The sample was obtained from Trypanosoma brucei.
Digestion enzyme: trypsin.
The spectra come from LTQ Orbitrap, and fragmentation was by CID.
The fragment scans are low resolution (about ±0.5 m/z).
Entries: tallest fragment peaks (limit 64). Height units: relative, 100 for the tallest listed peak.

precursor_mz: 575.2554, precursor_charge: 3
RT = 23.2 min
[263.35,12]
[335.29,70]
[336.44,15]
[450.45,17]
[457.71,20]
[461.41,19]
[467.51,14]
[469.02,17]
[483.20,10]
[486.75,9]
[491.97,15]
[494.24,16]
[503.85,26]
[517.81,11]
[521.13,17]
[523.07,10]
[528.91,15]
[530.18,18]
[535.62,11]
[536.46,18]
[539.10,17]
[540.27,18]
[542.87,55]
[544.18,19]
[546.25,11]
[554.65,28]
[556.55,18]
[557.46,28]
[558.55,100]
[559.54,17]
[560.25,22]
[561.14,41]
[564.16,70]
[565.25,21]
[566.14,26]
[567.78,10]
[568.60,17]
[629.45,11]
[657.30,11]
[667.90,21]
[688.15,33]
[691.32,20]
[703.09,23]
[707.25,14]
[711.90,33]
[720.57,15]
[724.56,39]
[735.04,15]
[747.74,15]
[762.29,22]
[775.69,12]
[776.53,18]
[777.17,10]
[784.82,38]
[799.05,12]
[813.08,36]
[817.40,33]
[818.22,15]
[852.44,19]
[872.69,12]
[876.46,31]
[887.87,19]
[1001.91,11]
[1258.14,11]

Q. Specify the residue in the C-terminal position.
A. Arginine, i.e. R.

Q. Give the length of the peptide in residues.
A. Residue count: 17.

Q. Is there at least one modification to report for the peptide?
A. Yes. Modification entry: carbamidomethylation on C13.

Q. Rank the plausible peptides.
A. VGEGDKASGAQNC(cam)GMSR, very strong

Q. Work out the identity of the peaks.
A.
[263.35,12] ?
[335.29,70] ?
[336.44,15] ?
[450.45,17] ?
[457.71,20] ?
[461.41,19] ?
[467.51,14] ?
[469.02,17] ?
[483.20,10] ?
[486.75,9] ?
[491.97,15] b11-H2O++
[494.24,16] ?
[503.85,26] ?
[517.81,11] ?
[521.13,17] ?
[523.07,10] ?
[528.91,15] ?
[530.18,18] ?
[535.62,11] ?
[536.46,18] ?
[539.10,17] ?
[540.27,18] ?
[542.87,55] ?
[544.18,19] ?
[546.25,11] ?
[554.65,28] ?
[556.55,18] ?
[557.46,28] ?
[558.55,100] ?
[559.54,17] ?
[560.25,22] ?
[561.14,41] ?
[564.16,70] ?
[565.25,21] ?
[566.14,26] ?
[567.78,10] ?
[568.60,17] ?
[629.45,11] ?
[657.30,11] b7+
[667.90,21] ?
[688.15,33] ?
[691.32,20] y13++
[703.09,23] ?
[707.25,14] y6-NH3+
[711.90,33] ?
[720.57,15] ?
[724.56,39] y6+
[735.04,15] ?
[747.74,15] ?
[762.29,22] ?
[775.69,12] ?
[776.53,18] ?
[777.17,10] ?
[784.82,38] y15++
[799.05,12] ?
[813.08,36] y16++
[817.40,33] ?
[818.22,15] ?
[852.44,19] y7+
[872.69,12] ?
[876.46,31] ?
[887.87,19] ?
[1001.91,11] ?
[1258.14,11] ?

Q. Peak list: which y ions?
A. y6, y7, y13, y15 and y16.

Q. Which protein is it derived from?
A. Glycosylphosphatidylinositol (GPI) anchor, putative (Tb04.29M18.520, Q583K1), residues 552 to 568.